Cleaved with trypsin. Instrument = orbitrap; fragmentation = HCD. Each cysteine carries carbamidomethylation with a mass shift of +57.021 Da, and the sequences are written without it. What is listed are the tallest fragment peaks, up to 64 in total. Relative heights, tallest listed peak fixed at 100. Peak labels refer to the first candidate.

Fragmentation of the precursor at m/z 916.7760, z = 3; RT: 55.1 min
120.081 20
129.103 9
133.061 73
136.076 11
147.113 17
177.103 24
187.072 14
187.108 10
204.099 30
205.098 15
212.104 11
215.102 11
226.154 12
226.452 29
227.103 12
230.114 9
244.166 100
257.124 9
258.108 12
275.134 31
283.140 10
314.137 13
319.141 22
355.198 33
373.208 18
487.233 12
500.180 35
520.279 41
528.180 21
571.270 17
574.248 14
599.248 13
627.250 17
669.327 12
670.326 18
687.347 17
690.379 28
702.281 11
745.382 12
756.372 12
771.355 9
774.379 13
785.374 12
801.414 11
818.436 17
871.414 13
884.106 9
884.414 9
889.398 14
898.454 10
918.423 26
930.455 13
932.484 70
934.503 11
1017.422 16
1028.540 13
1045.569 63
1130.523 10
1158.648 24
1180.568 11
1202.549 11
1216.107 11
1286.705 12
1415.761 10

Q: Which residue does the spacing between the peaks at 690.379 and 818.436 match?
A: Gap 128.057: glutamine (Q), residue mass 128.059.

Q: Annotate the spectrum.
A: 147.11 -> y1 +K; 244.17 -> y2 +P; 373.21 -> y3 +E; 187.11 -> y3++; 520.28 -> y4 +F; 690.38 -> y6 +GI; 818.44 -> y7 +Q; 932.48 -> y8 +N; 1045.57 -> y9 +L; 1158.65 -> y10 +L; 1286.71 -> y11 +Q; 1415.76 -> y12 +E; 930.46 -> y16++; 205.10 -> b2 +GF; 319.14 -> b3 +N; 487.23 -> b5 +PA; 687.35 -> b7 +SL; 774.38 -> b8 +S; 889.40 -> b9 +D; 1202.55 -> b12 +PSE; 129.10 -> y1-H2O; 226.15 -> y2-H2O; 355.20 -> y3-H2O; 801.41 -> y7-NH3; 1028.54 -> y9-NH3; 669.33 -> b7-H2O; 670.33 -> b7-NH3; 756.37 -> b8-H2O; 177.10 -> a2; 212.10 -> int. NP; 227.10 -> int. EP; 230.11 -> int. EQ-CO; 258.11 -> int. EQ; 283.14 -> int. NPA; 314.14 -> int. PSE; 571.27 -> int. PASLSD; 702.28 -> int. PSEMEQ; 120.08 -> immonium F

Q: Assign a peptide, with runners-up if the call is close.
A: GFNPASLSDPSEMEQLLNQGIFEPK (confidence 0.99)

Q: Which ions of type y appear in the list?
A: y1, y2, y3, y4, y6, y7, y8, y9, y10, y11, y12 and y16.

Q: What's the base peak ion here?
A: It is y2 at m/z 244.166: the last 2 residues (PK), charge 1+.